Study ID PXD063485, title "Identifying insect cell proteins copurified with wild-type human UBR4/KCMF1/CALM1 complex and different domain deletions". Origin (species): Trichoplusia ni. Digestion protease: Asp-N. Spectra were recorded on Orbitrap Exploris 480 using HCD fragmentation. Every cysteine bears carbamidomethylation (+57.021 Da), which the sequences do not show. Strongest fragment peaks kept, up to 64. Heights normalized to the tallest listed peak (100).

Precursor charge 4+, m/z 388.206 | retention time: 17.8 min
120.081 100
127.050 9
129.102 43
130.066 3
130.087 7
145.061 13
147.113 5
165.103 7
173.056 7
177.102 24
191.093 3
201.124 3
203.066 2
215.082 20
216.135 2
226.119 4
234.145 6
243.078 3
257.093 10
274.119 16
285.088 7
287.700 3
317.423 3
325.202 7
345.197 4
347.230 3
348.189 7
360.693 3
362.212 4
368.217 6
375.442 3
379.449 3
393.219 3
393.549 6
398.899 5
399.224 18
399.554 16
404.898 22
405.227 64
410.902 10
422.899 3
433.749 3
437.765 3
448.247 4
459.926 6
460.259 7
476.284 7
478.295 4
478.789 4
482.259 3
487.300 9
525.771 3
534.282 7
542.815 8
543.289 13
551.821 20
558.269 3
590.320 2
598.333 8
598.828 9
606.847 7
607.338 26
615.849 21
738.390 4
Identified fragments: 147.113 = y1, 234.145 = y2, 348.189 = y3, 476.284 = y4, 437.765 = y7^2, 487.300 = y8^2, 325.202 = y8^3, 551.821 = y9^2, 368.217 = y9^3, 615.849 = y10^2, 410.902 = y10^3, 459.926 = y11^3, 345.197 = y11^4, 173.056 = b2, 129.102 = y1-H2O, 130.087 = y1-NH3, 216.135 = y2-H2O, 478.295 = y8-H2O^2, 478.789 = y8-NH3^2, 542.815 = y9-H2O^2, 606.847 = y10-H2O^2, 607.338 = y10-NH3^2, 145.061 = a2, 120.081 = immonium F, 460.259 = y11^3 13C
Likeliest peptide: DGFQEVRNKKNSK
Estimated confidence: 0.99
Next best: none close
Bond coverage: 9 of 12
Measured neutral mass: 1548.795 Da
Residues the ladder does not order: D1-G2, R7-K9